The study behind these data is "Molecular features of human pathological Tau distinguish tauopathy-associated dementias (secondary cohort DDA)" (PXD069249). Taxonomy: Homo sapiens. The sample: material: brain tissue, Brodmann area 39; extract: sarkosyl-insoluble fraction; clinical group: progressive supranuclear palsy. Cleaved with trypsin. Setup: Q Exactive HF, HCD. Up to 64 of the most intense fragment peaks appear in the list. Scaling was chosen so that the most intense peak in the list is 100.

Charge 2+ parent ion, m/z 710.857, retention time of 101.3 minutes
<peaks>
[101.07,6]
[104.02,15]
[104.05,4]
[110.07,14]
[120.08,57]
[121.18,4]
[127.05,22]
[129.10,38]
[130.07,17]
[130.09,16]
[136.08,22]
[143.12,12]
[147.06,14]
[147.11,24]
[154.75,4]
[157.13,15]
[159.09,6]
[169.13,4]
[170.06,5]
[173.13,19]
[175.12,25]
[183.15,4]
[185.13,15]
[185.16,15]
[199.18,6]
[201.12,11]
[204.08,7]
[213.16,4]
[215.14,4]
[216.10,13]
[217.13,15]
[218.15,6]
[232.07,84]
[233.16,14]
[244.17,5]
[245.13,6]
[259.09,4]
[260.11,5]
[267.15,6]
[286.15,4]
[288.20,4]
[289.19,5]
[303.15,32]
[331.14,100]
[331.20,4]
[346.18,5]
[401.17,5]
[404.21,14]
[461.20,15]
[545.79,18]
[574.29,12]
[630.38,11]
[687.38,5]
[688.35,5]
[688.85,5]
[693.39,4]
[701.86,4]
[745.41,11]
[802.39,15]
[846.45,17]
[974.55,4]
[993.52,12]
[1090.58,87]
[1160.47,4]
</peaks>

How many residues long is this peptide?
13 residues in total.

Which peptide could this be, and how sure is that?
1. C[Propionamide]GVPFTDLLDAAK | strong, 90%

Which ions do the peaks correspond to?
331.14: b3
1090.58: y10
232.07: b2
120.08: F immonium
129.10: y1-18
303.15: a3
147.11: y1
545.79: y10^2
846.45: y8
130.09: y1-17
217.13: int(PF-28)
461.20: int(PFTD)
147.06: a1
404.21: y4
993.52: y9
574.29: int(PFTDL)
630.38: y6
745.41: y7
201.12: y2-17
204.08: a2
245.13: int(PF)
218.15: y2
289.19: y3
346.18: int(PFT)
701.86: parent-18^2